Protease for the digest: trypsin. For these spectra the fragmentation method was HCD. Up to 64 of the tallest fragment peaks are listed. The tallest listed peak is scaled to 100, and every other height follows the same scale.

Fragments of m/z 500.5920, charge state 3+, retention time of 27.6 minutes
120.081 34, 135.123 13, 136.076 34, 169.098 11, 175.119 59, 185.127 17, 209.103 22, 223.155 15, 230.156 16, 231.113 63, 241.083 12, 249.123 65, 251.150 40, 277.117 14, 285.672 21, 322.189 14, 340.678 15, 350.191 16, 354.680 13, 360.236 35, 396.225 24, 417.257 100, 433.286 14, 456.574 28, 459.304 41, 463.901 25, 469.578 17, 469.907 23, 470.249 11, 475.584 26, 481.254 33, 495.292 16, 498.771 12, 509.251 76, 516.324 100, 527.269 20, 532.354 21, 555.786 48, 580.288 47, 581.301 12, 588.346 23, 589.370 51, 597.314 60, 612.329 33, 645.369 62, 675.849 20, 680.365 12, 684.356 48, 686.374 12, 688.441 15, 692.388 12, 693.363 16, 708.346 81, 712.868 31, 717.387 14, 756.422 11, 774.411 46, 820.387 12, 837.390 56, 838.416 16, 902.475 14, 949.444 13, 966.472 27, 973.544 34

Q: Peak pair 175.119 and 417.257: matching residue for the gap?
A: Peak-to-peak difference 242.138; matches lysine (K) with a diglycine remnant of ubiquitin, residue mass 242.138.

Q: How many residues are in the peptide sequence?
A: Residue count: 11.

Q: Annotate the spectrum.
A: 175.119 = y1 +R, 417.257 = y2 +K[GG], 516.324 = y3 +V, 645.369 = y4 +E, 774.411 = y5 +E, 902.475 = y6 +Q, 555.786 = y8²⁺ +HA, 612.329 = y9²⁺ +L, 277.117 = b2 +EF, 509.251 = b4-H2O, 580.288 = b5-H2O, 708.346 = b6-H2O, 354.680 = b6-H2O²⁺, 837.390 = b7-H2O, 249.123 = a2, 209.103 = int(HA), 223.155 = int(LH-CO), 251.150 = int(LH), 322.189 = int(LHA), 120.081 = Imm-F, 581.301 = b5-H2O+i

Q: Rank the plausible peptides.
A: EFLHAQEEVK[GG]R (prob. 99%)

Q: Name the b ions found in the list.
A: b2.